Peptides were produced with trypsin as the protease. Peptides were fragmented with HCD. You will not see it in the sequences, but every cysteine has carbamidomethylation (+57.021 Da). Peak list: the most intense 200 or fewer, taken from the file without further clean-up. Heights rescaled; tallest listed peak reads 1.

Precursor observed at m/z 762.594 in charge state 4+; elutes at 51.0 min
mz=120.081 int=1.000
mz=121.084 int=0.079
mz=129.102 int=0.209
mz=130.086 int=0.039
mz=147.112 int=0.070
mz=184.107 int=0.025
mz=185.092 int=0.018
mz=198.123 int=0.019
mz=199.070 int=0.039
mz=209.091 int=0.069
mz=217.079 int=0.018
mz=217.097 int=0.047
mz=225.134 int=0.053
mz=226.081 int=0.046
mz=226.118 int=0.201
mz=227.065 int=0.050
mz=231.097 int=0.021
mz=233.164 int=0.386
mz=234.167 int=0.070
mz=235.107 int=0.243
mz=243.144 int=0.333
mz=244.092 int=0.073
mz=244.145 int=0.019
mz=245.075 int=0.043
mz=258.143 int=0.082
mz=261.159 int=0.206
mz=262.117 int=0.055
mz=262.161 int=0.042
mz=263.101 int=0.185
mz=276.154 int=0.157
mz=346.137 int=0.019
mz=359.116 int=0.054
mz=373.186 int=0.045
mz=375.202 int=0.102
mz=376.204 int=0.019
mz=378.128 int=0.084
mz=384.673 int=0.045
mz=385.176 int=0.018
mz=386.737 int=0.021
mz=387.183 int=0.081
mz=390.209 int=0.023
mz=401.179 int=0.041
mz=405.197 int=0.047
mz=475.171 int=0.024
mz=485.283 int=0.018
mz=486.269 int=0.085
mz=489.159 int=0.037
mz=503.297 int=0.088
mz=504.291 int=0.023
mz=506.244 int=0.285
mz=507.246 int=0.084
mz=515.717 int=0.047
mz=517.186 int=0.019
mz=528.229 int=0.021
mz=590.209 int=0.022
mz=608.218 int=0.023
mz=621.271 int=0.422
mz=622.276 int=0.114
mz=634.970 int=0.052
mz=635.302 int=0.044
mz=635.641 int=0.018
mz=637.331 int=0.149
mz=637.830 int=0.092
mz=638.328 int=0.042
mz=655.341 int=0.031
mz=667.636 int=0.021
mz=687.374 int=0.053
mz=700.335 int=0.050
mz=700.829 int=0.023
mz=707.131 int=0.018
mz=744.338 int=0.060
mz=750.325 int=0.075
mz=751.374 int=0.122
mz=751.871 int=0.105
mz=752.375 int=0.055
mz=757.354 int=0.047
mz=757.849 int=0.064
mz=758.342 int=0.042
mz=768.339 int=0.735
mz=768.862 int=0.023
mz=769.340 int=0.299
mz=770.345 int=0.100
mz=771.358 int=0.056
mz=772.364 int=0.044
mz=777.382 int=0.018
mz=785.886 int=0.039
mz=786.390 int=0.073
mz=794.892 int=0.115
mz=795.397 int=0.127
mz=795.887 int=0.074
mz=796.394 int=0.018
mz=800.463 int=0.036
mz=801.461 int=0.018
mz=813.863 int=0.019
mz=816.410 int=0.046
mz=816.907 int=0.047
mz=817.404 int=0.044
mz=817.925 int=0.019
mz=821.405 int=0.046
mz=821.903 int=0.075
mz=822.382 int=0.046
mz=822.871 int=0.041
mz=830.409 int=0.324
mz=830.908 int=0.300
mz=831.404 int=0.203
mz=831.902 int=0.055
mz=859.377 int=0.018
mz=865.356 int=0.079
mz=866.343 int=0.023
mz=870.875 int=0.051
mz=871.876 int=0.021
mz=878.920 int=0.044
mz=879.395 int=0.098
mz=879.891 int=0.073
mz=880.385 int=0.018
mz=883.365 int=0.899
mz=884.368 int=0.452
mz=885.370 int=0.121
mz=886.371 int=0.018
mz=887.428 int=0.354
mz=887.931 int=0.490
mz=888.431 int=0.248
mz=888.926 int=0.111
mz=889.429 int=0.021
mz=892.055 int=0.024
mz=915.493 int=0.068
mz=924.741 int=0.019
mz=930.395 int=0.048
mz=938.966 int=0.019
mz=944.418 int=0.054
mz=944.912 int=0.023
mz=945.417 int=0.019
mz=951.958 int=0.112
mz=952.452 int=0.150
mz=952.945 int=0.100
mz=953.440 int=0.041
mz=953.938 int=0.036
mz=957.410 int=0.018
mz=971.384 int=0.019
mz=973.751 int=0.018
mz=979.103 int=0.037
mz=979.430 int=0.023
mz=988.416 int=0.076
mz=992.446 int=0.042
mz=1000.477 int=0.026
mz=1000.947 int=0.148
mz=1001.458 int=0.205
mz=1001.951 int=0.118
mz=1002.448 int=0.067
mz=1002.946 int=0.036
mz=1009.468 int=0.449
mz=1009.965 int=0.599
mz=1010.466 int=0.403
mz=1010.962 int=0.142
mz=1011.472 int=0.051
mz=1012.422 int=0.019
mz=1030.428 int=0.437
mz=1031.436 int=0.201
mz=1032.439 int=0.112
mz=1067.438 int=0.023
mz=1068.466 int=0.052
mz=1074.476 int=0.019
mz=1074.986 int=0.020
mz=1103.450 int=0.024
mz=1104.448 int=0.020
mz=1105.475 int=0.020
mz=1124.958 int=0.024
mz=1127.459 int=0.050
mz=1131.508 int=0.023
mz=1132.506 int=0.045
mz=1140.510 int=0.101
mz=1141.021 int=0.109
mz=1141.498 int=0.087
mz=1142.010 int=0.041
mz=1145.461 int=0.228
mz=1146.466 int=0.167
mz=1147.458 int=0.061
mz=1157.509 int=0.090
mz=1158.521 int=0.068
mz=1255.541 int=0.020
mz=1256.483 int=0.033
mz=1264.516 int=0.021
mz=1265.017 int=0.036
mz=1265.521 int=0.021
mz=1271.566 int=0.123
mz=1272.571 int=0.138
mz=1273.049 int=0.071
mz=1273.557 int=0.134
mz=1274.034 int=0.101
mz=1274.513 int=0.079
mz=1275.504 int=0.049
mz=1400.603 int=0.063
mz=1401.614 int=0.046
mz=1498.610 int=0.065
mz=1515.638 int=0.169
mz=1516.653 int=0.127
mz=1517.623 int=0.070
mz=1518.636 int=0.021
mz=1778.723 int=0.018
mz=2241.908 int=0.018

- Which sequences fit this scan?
  LFNKPSIDDSRPMSANEDFDFDTEEK
Estimated confidence: firm, 99%

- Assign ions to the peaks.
  y1+ (147.112) | y2+ (276.154) | y3+ (405.197) | y4+ (506.244) | y5+ (621.271) | y6+ (768.339) | y6++ (384.673) | y7+ (883.365) | y8+ (1030.428) | y8++ (515.717) | y9+ (1145.461) | y10+ (1274.513) | b2+ (261.159) | b3+ (375.202) | b4+ (503.297) | b6+ (687.374) | b7+ (800.463) | b8+ (915.493) | b11++ (637.331) | b13++ (751.374) | b14++ (794.892) | b15++ (830.409) | b16++ (887.428) | b17++ (951.958) | b17+++ (634.970) | b18++ (1009.468) | b20++ (1140.510) | b22++ (1271.566) | b24+++ (924.741) | y1-H2O+ (129.102) | y1-NH3+ (130.086) | y2-H2O+ (258.143) | y3-H2O+ (387.183) | y6-H2O+ (750.325) | y7-H2O+ (865.356) | y7-NH3+ (866.343) | y8-H2O+ (1012.422) | y9-H2O+ (1127.459) | y10-H2O+ (1256.483) | y22-NH3++ (1264.516) | b2-H2O+ (243.144) | b4-H2O+ (485.283) | b4-NH3+ (486.269) | b14-H2O++ (785.886) | b15-H2O++ (821.405) | b15-NH3++ (821.903) | b16-NH3++ (878.920) | b18-NH3++ (1000.947) | b19-NH3++ (1074.476) | b20-H2O++ (1131.508) | a2+ (233.164) | int. PS (185.092) | int. NE-H2O (226.081) | int. ED-H2O (227.065) | int. TE (231.097) | int. DF-CO (235.107) | int. NE (244.092) | int. ED (245.075) | int. FN (262.117) | int. DF (263.101) | int. NED (359.116) | int. DFD (378.128) | int. FNK (390.209) | int. PSIDD (528.229) | imm. F (120.081) | imm. F M+1 (121.084) | a2+ M+1 (234.167) | b2-H2O+ M+1 (244.145) | b2+ M+1 (262.161) | b3+ M+1 (376.204) | y6++ M+1 (385.176) | y4+ M+1 (507.246) | y5+ M+1 (622.276) | b17+++ M+1 (635.302) | b17+++ M+2 (635.641) | b11++ M+1 (637.830) | b11++ M+2 (638.328) | b13++ M+1 (751.871) | b13++ M+2 (752.375) | y6+ M+1 (769.340) | y6+ M+2 (770.345) | b14-H2O++ M+1 (786.390) | b14++ M+1 (795.397) | b7+ M+1 (801.461) | b15++ M+1 (830.908) | b15++ M+2 (831.404) | b15++ M+3 (831.902) | y7+ M+1 (884.368) | y7+ M+2 (885.370) | y7+ M+3 (886.371) | b16++ M+1 (887.931) | b16++ M+2 (888.431) | b16++ M+3 (888.926) | b17++ M+1 (952.452) | b17++ M+2 (952.945) | b17++ M+3 (953.440) | b18-NH3++ M+1 (1001.458) | b18-NH3++ M+2 (1001.951) | b18-NH3++ M+3 (1002.448) | b18++ M+1 (1009.965) | b18++ M+2 (1010.466) | b18++ M+3 (1010.962) | y8+ M+1 (1031.436) | y8+ M+2 (1032.439) | b19-NH3++ M+1 (1074.986) | b20++ M+1 (1141.021) | y9+ M+1 (1146.466) | y22-NH3++ M+1 (1265.017) | y22-NH3++ M+2 (1265.521)

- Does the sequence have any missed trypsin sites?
  None were missed.

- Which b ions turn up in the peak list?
  b2, b3, b4, b6, b7, b8, b11, b13, b14, b15, b16, b17, b18, b20, b22 and b24.